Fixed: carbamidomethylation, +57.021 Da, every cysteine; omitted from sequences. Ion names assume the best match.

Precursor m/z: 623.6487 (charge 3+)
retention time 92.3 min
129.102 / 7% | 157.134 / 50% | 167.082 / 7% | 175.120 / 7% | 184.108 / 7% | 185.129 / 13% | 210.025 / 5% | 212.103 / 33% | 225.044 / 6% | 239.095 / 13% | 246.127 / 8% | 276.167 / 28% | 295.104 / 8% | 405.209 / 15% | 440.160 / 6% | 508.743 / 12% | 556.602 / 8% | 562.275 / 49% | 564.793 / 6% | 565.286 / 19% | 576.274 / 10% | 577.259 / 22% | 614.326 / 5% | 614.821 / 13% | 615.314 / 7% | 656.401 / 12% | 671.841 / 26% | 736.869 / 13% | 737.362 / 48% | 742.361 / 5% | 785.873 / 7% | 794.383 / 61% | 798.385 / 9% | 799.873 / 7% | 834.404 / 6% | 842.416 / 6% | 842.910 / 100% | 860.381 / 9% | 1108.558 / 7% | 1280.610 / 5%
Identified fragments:
157.13	a2+
175.12	y1+
184.11	int. PN-CO
185.13	b2+
212.10	int. PN
276.17	y2+
405.21	y3+
508.74	y9++
562.28	y15+++
565.29	y10++
577.26	y5+
614.82	y11++
671.84	y12++
737.36	y13++
785.87	y14-NH3++
794.38	y14++
834.40	y15-NH3++
842.91	y15++
860.38	y8+
Best candidate: AIPNMNVIRPADGN[+0.9840]ETR (0.98)
Elemental formula: C77H129N25O27S; Theoretical neutral mass: 1867.9210 Da; Precursor mass error: +1.7 ppm; Share of listed intensity explained: 76%; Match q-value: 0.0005; Order not shown by the fragments: A1-I2, P10-D12, G13-N14

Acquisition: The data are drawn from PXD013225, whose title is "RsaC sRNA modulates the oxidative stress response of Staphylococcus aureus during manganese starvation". Species: Staphylococcus aureus. Recorded for this sample: material: cytoplasmic proteins; method: label-free nanoLC-MS/MS. Protease: trypsin.